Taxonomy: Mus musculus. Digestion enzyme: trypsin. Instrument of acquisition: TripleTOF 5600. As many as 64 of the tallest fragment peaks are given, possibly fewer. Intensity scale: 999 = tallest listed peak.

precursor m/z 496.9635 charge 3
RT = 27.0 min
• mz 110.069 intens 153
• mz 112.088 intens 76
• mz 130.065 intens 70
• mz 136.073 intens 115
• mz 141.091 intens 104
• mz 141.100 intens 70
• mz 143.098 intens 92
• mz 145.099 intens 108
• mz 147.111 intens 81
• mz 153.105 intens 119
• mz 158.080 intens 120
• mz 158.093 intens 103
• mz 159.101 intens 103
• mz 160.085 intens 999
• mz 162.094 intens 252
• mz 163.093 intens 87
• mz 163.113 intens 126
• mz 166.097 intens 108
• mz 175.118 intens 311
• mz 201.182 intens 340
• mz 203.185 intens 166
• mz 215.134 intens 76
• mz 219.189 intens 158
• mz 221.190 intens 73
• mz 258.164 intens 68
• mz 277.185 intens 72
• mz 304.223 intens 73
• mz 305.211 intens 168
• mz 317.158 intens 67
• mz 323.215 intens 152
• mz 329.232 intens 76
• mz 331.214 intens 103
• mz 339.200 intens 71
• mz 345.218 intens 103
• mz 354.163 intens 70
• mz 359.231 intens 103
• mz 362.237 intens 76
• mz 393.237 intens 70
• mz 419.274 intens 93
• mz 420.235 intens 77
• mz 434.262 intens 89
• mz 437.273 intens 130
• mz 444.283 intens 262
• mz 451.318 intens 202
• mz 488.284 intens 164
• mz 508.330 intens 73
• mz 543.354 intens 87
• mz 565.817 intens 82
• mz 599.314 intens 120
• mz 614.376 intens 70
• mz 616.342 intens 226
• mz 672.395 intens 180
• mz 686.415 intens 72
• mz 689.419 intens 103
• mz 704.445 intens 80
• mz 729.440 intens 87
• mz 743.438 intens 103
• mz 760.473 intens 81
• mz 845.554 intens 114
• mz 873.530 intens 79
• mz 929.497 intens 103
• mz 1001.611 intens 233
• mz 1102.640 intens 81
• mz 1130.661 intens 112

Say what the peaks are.
175.118  y1
488.284  y4
616.342  y5
729.440  y6
929.497  y8
689.419  b3
345.218  b3(2+)
760.473  b4
873.530  b5
437.273  b5(2+)
1001.611  b6
1130.661  b7
565.817  b7(2+)
158.093  y1-NH3
599.314  y5-NH3
543.354  b2-NH3
672.395  b3-NH3
743.438  b4-NH3
845.554  a5
112.088  R-NH3 immonium
305.211  whole tag

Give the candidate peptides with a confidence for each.
[iTRAQ8plex]-RVEALQELAR, 0.99